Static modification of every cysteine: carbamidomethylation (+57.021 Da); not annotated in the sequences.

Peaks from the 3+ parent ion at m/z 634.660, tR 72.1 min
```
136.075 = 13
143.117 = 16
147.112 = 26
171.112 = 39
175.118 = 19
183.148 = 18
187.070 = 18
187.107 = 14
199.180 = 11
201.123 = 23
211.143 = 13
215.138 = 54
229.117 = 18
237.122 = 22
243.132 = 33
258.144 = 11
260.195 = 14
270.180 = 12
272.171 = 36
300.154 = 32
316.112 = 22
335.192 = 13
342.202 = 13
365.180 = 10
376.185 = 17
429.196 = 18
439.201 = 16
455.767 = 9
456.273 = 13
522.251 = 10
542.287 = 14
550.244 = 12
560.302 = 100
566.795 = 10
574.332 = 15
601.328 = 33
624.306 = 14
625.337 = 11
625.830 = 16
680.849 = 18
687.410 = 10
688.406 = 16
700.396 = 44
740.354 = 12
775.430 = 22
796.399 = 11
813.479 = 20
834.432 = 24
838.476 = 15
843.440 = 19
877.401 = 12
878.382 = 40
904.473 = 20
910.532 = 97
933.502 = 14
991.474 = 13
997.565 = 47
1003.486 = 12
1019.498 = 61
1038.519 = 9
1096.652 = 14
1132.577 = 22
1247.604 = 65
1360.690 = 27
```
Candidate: IEGEIIDIDESKPQSTK
Match confidence: 0.99
Formula: C81H136N20O32
Theoretical neutral mass: 1900.9630 Da
Explained intensity: 41%
Bond coverage: 13 of 16
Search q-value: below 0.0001
Neutral mass: 1900.958 Da
Stretches of unproven order: I1-E2, P13-Q14, S15-T16
Peak identities: 147.112 y1; 335.192 y3; 560.302 y5; 688.406 y6; 775.430 y7; 904.473 y8; 1019.498 y9; 1132.577 y10; 566.795 y10++; 1247.604 y11; 624.306 y11++; 1360.690 y12; 680.849 y12++; 243.132 b2; 300.154 b3; 429.196 b4; 542.287 b5; 215.138 a2; 316.112 internal EGE; 342.202 internal IID

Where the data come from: The sample derives from Mytilus edulis. Sample details: material: digestive gland mitochondria; extract: phosphoprotein enrichment; treatment: hypoxia-reoxygenation (10 min anoxia, 15 min reoxygenation). The sample was digested using trypsin. The instrument was Q Exactive.